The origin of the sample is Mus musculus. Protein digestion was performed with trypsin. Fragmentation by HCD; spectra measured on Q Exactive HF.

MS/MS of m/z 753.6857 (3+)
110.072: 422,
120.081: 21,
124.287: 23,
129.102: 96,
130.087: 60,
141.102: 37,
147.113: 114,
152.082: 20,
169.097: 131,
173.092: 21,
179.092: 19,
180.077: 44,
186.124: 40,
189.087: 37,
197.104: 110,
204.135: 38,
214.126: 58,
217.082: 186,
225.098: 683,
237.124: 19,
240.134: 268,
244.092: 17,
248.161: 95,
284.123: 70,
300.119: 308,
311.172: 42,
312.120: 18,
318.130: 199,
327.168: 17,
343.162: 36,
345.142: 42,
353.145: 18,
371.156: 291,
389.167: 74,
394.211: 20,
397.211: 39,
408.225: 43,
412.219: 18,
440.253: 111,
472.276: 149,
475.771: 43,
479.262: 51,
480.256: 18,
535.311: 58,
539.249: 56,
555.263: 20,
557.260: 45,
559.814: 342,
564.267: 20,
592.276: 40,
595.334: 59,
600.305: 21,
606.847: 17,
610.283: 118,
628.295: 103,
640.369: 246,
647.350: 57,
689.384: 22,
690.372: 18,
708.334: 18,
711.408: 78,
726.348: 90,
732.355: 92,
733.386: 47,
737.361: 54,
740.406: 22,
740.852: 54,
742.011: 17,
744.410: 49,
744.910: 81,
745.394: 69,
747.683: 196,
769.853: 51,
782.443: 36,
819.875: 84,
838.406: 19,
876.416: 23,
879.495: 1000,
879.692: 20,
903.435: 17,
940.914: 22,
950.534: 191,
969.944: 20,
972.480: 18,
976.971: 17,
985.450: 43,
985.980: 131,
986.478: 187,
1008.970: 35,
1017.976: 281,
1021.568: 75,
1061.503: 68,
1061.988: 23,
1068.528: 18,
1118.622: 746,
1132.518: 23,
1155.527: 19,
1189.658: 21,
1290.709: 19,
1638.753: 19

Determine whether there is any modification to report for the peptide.
Yes, it carries oxidation on M14.

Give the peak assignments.
mz,ion
110.072,Imm-H
120.081,Imm-F
129.102,y1-H2O
130.087,y1-NH3
147.113,y1
197.104,a2
225.098,b2
248.161,y2
284.123,internal PGE
371.156,internal SPGE
397.211,internal PGEI
535.311,y5
555.263,b12-H2O(2+)
564.267,b12(2+)
732.355,precursor-CH4SO(3+)
737.361,y7
740.852,y14(2+)
747.683,precursor-H2O(3+)
819.875,y16(2+)
838.406,y8
876.416,b9
940.914,b19-H2O(2+)
985.450,y9
985.980,y20-CH4SO(2+)
986.478,y20-CH4SO(2+) iso1
1008.970,y20-H2O(2+)
1017.976,y20(2+)
1061.503,y21(2+)
1068.528,y10-CH4SO
1132.518,y10
1638.753,y16

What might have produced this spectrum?
HSPGEITGPGGHFM(+15.99)TSDSSLTK (0.99)
Probable second peptide in the scan: SETAPAAPAAPAPVEK (2+, m/z 753.90): b2 217.082, b3 318.130, b4 389.167, y4 472.276, b6 557.260, b7 628.295, y6 640.369, y7 711.408, y8 782.443, y9 879.495, y10 950.534, y11 1021.568, y12 1118.622, y13 1189.658, y14 1290.709